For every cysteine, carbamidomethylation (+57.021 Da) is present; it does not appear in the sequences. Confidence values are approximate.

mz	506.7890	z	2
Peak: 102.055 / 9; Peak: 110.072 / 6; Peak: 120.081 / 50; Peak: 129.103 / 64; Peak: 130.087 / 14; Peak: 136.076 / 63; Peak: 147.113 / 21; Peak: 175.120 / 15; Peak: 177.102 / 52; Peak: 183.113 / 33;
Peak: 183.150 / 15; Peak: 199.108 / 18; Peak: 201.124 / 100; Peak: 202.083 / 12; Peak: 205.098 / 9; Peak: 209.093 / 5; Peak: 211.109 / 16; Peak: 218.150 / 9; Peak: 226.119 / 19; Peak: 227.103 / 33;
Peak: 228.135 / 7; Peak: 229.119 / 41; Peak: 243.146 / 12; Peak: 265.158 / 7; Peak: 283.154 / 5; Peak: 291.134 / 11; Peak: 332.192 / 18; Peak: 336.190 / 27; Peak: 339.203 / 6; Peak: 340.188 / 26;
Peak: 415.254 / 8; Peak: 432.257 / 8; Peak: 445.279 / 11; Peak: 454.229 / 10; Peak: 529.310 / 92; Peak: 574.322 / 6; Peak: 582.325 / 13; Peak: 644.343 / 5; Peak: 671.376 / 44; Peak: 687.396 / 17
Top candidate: EVLPELNKA
Reliability: near certain
Could also be: -
PTMs: none; Calculated mass: 1011.5601 Da; Error: +3.3 ppm; Explained intensity: 35%; Bond coverage: 6 of 8; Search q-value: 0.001; Source protein: Aminotransferase (TPE_1960, S6A8U4); Position in protein: 625-633
Labelled peaks: [(102.055, "a1"), (201.124, "a2"), (211.109, "b2-H2O"), (218.150, "y2"), (229.119, "b2"), (332.192, "y3"), (336.190, "y6 2+"), (340.188, "LPE internal"), (445.279, "y4"), (454.229, "PELN internal"), (574.322, "y5"), (582.325, "PELNK internal"), (671.376, "y6")]

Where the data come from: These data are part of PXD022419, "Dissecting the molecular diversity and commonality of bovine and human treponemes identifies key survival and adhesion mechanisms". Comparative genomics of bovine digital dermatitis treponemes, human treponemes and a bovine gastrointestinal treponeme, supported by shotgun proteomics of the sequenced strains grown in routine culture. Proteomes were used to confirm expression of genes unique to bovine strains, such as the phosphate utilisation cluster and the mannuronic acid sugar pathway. Conditions of this sample: organism: Treponema pedis; material: cell pellet. The digestion used trypsin. The peptides were measured on Q Exactive.